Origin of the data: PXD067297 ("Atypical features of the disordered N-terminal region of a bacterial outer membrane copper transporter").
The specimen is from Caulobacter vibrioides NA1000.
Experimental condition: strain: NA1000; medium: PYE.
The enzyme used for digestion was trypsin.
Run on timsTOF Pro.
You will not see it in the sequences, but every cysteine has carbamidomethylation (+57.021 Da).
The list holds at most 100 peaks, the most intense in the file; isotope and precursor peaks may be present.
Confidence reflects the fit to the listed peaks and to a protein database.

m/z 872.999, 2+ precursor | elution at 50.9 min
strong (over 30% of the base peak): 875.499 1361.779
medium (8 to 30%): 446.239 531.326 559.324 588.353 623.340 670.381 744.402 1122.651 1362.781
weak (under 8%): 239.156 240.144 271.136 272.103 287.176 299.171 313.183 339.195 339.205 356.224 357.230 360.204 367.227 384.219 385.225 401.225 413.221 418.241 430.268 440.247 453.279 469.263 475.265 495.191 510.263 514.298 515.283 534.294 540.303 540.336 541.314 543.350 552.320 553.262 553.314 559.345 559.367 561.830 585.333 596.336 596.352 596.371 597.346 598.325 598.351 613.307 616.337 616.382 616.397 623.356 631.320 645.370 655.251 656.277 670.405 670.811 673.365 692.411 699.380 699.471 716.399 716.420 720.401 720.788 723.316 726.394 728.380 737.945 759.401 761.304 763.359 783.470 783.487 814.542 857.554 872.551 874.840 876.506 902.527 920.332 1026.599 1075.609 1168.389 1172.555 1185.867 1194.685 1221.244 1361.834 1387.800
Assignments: 670.381 y6, 783.470 y7, 1122.651 y10, 561.830 y10^2+, 1361.779 y13, 737.945 y14^2+, 271.136 b4, 384.219 b5, 552.320 b7, 623.356 b8, 720.401 b9, 1075.609 b12, 553.314 y10-17^2+, 588.353 y11-18^2+, 534.294 b7-18, 692.411 a9, 339.205 internal-AGLP, 385.225 b5 M+1, 1362.781 y13 M+1
ID: AAAGLPAAPLEIPLTPSR
Estimated probability: 55%
Measured neutral mass: 1743.983 Da